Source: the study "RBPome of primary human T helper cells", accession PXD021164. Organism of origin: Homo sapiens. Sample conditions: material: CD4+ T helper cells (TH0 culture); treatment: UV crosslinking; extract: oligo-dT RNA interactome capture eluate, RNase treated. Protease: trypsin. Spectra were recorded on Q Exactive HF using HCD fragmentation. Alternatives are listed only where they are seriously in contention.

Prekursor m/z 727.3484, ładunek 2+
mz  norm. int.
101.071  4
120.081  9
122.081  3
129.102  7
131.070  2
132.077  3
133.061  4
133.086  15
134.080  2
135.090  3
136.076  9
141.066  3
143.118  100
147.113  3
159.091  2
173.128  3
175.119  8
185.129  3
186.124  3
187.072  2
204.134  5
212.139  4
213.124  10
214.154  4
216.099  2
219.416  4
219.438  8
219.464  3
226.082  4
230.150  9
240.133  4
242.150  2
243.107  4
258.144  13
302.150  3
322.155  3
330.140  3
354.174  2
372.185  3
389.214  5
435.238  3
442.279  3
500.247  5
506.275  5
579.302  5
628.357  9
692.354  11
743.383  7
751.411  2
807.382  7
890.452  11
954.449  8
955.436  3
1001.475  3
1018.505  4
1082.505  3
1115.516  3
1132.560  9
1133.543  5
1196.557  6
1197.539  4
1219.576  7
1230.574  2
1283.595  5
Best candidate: (cam)-ISNQFDWALM(ox)R, fairly high
Molecular formula: C64H96N18O19S | Error: +0.2 ppm | Matched intensity: 64% | Organism: Homo sapiens | Neutral mass: 1452.682 Da | Residues the ladder does not order: none
Explained peaks: 175.119 (y1), 322.155 (y2), 435.238 (y3), 506.275 (y4), 692.354 (y5), 807.382 (y6), 954.449 (y7), 1082.505 (y8), 1196.557 (y9), 1283.595 (y10), 258.144 (b2), 372.185 (b3), 500.247 (b4), 442.279 (y4-CH4SO), 628.357 (y5-CH4SO), 743.383 (y6-CH4SO), 890.452 (y7-CH4SO), 1018.505 (y8-CH4SO), 1132.560 (y9-CH4SO), 240.133 (b2-H2O), 354.174 (b3-H2O), 1115.516 (b9-NH3), 143.118 (a1), 230.150 (a2), 185.129 (internal AL), 243.107 (internal NQ), 330.140 (internal SNQ), 101.071 (immonium Q), 120.081 (immonium F), 159.091 (immonium W)